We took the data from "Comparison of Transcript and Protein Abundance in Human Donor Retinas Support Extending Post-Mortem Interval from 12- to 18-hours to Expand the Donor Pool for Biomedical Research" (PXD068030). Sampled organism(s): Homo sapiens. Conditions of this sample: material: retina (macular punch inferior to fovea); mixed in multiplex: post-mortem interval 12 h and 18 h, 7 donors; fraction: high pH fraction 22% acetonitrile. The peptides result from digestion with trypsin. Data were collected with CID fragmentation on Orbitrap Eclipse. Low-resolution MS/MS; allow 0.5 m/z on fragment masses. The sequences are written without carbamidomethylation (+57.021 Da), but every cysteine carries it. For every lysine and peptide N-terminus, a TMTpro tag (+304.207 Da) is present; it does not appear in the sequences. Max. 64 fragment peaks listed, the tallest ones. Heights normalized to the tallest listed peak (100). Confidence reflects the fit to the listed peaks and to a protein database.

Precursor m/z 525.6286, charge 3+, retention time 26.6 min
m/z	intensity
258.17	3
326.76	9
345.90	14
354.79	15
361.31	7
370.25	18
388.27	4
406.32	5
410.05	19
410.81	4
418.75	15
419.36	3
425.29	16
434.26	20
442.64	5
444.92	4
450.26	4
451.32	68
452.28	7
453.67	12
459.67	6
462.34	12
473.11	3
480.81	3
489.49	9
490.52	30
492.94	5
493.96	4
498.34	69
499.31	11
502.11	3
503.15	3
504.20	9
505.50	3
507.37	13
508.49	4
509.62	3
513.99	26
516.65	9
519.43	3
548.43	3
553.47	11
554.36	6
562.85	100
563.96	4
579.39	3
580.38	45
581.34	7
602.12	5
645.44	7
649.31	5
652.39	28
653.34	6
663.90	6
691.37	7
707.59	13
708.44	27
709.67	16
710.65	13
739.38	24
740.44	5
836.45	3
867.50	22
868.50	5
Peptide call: TM[+15.9949]VSQQEK
Est. probability: 0.99
Competing matches: none in contention
Modifications: oxidation on M2; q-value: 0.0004; Species: Homo sapiens; Order not fixed by the main ion series: M2-V3
Fragment matches: 354.79: y3++, 370.25: b4++, 406.32: b1+, 418.75: y4++, 425.29: b5-H2O++, 434.26: b5++ or y1-NH3+, 451.32: y1+, 452.28: y1+ M+1, 462.34: y5++, 489.49: b6-H2O++, 498.34: b6++, 562.85: b7++, 580.38: y2+, 581.34: y2+ M+1, 652.39: b3+, 653.34: b3+ M+1, 691.37: y3-NH3+, 708.44: y3+, 739.38: b4+, 740.44: b4+ M+1, 836.45: y4+, 867.50: b5+, 868.50: b5+ M+1